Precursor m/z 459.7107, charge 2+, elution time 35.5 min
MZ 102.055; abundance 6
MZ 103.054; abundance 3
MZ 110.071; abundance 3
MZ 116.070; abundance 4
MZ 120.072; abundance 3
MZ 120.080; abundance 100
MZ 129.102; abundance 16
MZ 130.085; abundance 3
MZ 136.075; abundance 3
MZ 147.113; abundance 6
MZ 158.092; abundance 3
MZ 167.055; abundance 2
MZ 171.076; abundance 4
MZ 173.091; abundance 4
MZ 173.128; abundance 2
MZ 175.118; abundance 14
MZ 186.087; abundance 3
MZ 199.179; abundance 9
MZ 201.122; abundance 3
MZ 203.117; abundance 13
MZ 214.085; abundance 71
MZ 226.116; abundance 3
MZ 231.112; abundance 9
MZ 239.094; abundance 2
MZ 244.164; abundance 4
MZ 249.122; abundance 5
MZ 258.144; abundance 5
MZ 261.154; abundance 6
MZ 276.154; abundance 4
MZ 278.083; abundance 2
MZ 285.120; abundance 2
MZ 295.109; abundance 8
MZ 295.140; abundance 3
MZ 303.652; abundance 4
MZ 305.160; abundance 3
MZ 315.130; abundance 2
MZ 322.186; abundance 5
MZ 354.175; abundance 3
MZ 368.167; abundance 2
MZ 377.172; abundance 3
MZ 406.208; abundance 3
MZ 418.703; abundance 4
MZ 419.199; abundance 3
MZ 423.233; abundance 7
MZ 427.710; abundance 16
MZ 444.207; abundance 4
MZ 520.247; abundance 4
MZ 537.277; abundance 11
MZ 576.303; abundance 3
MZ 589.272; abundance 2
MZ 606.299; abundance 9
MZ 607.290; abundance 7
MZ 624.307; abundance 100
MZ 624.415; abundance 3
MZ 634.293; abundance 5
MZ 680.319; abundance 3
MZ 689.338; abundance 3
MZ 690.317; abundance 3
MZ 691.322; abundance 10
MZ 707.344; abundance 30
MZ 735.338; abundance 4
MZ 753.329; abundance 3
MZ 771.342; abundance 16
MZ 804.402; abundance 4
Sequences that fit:
- FM[Oxidation]SNTFR: 99%
Chemical formula: C40H59N11O12S; Calculated monoisotopic mass: 917.4065 Da; From protein: DUF6472 domain-containing protein (GXM18_09455, A0ABX6J6I0); Protein positions: 38-44; Taxon: Blautia producta; Order not fixed by the main ion series: none
Fragment assignments: immonium F (120.08), y1-NH3 (158.09), y1 (175.12), b2-CH4SO (231.11), internal-TF (249.12), b2 (295.11), y5-H2O++ (303.65), y2-NH3 (305.16), y2 (322.19), y6-H2O++ (377.17), y3-NH3 (406.21), y3 (423.23), parent-CH4SO++ (427.71), y4-NH3 (520.25), y4 (537.28), y5-H2O (606.30), y5 (624.31), y6-CH4SO (707.34), y6-H2O (753.33), y6 (771.34)

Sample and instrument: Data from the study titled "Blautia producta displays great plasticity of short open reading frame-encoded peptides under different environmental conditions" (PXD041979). The sample was prepared from Blautia producta ATCC 27340 = DSM 2950. The proteins underwent trypsin digestion. The peptide ions were fragmented by HCD.